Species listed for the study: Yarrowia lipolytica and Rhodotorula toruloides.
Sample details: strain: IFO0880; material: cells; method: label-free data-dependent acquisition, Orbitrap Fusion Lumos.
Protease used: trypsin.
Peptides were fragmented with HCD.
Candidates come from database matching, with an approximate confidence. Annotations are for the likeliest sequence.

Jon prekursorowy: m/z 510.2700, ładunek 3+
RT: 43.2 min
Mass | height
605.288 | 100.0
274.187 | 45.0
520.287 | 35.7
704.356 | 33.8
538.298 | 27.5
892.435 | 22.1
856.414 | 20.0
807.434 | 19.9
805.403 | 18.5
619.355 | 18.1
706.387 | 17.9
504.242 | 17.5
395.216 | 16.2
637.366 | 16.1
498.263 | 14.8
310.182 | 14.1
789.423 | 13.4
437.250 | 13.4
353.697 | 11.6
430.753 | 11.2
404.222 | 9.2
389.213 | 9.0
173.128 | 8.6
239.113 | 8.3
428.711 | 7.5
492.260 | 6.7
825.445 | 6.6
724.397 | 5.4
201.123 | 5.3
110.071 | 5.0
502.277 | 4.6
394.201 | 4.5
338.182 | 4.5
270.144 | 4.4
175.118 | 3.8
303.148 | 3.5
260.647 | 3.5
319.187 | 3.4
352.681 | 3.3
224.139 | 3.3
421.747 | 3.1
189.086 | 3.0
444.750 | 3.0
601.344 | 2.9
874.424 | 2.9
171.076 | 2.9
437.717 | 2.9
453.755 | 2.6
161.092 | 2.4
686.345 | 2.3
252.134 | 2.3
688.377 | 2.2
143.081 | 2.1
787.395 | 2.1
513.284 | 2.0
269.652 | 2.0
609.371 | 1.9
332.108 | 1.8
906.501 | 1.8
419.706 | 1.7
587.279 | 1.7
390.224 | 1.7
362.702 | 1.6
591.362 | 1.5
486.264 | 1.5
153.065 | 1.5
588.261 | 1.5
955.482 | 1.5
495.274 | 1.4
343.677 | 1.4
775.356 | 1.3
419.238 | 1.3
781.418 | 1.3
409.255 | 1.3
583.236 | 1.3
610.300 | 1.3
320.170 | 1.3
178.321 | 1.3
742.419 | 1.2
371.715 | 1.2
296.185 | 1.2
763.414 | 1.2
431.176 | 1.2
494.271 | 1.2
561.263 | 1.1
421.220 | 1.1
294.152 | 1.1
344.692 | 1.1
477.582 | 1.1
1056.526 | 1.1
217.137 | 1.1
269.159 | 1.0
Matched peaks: y1 +R 175.12 | y2 +V 274.19 | y3 +D 389.21 | y4 +D 504.24 | y5 +T 605.29 | y5^2 303.15 | y6 +V 704.36 | y6^2 352.68 | y7 +T 805.40 | y8 +S 892.44 | b2 +HT 239.11 | b3 +V 338.18 | b4 +V 437.25 | b5 +T 538.30 | b5^2 269.65 | b6 +V 637.37 | b6^2 319.19 | b7 +S 724.40 | b7^2 362.70 | b8 +T 825.45 | b10^2 +VT 513.28 | y5-H2O 587.28 | y5-NH3 588.26 | y6-H2O 686.35 | y6-H2O^2 343.68 | y7-H2O 787.40 | y7-H2O^2 394.20 | y8-H2O 874.42 | y8-H2O^2 437.72 | b3-H2O 320.17 | b4-H2O 419.24 | b5-H2O 520.29 | b5-H2O^2 260.65 | b6-H2O 619.36 | b7-H2O 706.39 | b7-H2O^2 353.70 | b8-H2O 807.43 | b8-H2O^2 404.22 | b9-H2O 906.50 | b9-H2O^2 453.76 | a4 409.26 | a6 609.37 | int ST-CO 161.09 | int ST-H2O 171.08 | int TV-CO 173.13 | int ST 189.09 | int TV 201.12 | int TDD 332.11 | int VTDD 431.18 | imm(H) 110.07
Rank 1: HTVVTVSTVTDDVR (prob. 99%)
Modifications: none
Molecular formula: C64H109N19O24
Calculated mass: 1527.7893 Da
Intensity explained: 76%
Bond coverage: 12 of 13
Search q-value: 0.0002
Precursor neutral mass: 1527.788 Da